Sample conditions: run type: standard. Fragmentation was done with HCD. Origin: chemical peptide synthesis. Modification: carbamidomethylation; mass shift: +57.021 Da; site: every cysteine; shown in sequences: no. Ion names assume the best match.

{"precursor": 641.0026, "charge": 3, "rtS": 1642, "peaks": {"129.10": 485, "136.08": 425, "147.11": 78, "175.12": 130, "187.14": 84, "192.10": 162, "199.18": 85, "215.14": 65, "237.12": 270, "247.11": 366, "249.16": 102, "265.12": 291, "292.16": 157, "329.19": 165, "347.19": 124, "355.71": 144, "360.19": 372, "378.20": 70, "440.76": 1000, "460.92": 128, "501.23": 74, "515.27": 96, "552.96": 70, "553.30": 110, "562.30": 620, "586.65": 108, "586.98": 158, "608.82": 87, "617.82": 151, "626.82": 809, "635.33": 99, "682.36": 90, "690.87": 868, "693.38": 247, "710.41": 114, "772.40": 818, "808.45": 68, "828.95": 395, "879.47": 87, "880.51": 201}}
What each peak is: 175.12: y1; 329.19: y3; 710.41: y6; 355.71: y6 2+; 880.51: y8; 440.76: y8 2+; 562.30: y11 2+; 626.82: y12 2+; 690.87: y13 2+; 772.40: y14 2+; 515.27: y14 3+; 828.95: y15 2+; 552.96: y15 3+; 879.47: y16 2+; 586.65: y16 3+; 265.12: b2; 378.20: b3; 693.38: y6-NH3; 347.19: y6-NH3 2+; 553.30: y11-H2O 2+; 617.82: y12-H2O 2+; 682.36: y13-NH3 2+; 247.11: b2-H2O; 360.19: b3-H2O; 237.12: a2; 187.14: int. TL-CO; 215.14: int. TL; 292.16: int. YK; 136.08: imm. Y; 586.98: y16 3+ 13C
Plausible peptides:
1. YTLYKEGADGLPQRPGR (prob. 99%)
Elemental formula: C85H133N25O26 | Bond coverage: 10 of 16 | Order not shown by the fragments: G7-D9, G10-L11, P12-R14, P15-G16